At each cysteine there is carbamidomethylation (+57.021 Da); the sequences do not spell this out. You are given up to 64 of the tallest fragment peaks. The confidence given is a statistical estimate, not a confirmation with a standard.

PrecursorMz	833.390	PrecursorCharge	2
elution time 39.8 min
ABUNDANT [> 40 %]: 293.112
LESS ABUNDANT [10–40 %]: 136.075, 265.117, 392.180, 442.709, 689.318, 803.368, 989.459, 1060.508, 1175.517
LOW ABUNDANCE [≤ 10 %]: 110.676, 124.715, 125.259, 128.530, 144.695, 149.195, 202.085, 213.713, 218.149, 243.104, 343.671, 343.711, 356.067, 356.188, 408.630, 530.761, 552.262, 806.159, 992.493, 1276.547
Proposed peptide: YEVVDASVNHSSGSSK
Estimated probability: 99%
Lower-ranked matches: n/a
Elemental formula: C69H108N20O28
Share of listed intensity explained: 75%
From protein: Protein naked cuticle homolog 2 (NKD2, Q969F2)
Taxon: Homo sapiens
Neutral mass: 1664.765 Da
Order not shown by the fragments: Y1-E2, S7-V8, S11-K16
Annotation:
- 552.262: y6
- 689.318: y7 +H
- 803.368: y8 +N
- 989.459: y10 +SV
- 1060.508: y11 +A
- 530.761: y11^2
- 1175.517: y12 +D
- 293.112: b2 +YE
- 392.180: b3 +V
- 442.709: y9-18^2
- 265.117: a2
- 136.075: immonium Y

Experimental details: Sample from Homo sapiens. These are HCD spectra.